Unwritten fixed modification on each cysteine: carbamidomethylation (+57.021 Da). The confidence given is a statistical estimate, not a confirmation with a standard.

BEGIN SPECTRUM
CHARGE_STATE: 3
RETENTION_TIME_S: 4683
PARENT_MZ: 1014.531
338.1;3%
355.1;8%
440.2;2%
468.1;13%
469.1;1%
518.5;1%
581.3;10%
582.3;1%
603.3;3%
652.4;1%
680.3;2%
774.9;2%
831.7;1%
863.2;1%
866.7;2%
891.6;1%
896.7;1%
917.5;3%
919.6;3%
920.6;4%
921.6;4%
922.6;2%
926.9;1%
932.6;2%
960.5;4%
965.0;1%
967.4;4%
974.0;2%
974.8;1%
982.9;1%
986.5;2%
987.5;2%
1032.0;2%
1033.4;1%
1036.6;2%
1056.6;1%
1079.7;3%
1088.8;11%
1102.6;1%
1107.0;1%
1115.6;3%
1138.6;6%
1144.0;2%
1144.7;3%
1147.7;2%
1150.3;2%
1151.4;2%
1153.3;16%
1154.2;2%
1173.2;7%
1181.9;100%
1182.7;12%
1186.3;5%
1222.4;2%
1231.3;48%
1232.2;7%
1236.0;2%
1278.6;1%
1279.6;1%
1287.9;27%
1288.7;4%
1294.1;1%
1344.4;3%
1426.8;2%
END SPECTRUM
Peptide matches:
1. (fo)-NPDILVGENDLTALSYLHEPAVLHNLR (prob. 85%)
Formula: C135H213N37O43 | Matched intensity: 70%
Identified fragments: y21 2+ (1181.9); y22 2+ (1231.3); y23 2+ (1287.9); y20 2+ (1153.3); b4 (468.1); y19 2+ (1088.8); b5 (581.3); b3 (355.1); y26 3+ (967.4); y8 (919.6); y19-H2O 2+ (1079.7); b3-NH3 (338.1); y24 2+ (1344.4); y16 2+ (917.5); b6 (680.3); a4 (440.2); y13 2+ (774.9); y17 2+ (974.0); b4 M+1 (469.1); b5 M+1 (582.3)

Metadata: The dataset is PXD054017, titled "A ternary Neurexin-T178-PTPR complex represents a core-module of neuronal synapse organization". The study covers Mus musculus and Rattus norvegicus. The peptides come from proteins digested with trypsin. The fragments were produced by CID. Fragments were measured at unit resolution, so match them within 0.5 m/z.